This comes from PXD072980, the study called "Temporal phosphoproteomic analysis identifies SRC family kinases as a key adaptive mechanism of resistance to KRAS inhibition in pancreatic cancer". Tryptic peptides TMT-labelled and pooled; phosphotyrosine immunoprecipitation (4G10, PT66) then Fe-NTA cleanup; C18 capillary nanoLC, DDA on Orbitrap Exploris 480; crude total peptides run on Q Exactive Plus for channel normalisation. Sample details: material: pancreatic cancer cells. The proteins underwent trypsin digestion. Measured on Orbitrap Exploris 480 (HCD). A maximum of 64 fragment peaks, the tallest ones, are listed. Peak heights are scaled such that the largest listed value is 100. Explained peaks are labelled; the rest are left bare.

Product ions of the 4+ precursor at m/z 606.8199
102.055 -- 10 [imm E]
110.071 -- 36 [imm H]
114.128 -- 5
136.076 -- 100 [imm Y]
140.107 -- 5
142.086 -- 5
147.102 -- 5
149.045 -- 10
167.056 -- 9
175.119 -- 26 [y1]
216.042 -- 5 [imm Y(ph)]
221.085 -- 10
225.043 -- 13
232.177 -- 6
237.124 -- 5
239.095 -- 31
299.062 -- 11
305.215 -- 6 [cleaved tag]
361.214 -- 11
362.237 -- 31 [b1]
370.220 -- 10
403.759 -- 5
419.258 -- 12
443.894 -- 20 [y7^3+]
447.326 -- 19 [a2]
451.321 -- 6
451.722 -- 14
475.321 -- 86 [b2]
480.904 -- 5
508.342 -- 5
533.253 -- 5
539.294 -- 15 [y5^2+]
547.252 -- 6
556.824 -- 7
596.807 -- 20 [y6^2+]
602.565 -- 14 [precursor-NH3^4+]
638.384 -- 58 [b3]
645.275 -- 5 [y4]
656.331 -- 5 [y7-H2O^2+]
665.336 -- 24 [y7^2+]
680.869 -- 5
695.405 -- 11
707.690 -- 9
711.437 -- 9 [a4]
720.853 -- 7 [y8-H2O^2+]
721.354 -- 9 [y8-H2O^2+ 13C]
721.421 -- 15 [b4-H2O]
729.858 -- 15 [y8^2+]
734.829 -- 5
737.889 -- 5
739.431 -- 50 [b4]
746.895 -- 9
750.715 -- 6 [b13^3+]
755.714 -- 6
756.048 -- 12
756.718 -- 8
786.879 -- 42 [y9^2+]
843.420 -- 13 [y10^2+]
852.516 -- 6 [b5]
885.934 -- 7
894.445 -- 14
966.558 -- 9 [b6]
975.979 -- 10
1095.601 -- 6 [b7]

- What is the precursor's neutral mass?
  First m/z − 1.00728, then × 4: 2423.250 Da.

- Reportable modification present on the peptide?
  Yep: a TMTpro tag on the N-terminus, a TMTpro tag on K10 and phosphorylation on Y11.

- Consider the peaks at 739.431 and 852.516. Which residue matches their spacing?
  A residue mass of 113.084, that of leucine or isoleucine (L/I), matches the observed gap of 113.085.

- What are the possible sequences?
  [TMTpro]-GIYTLNEHDK[TMTpro]Y[Phospho]NIR - 0.99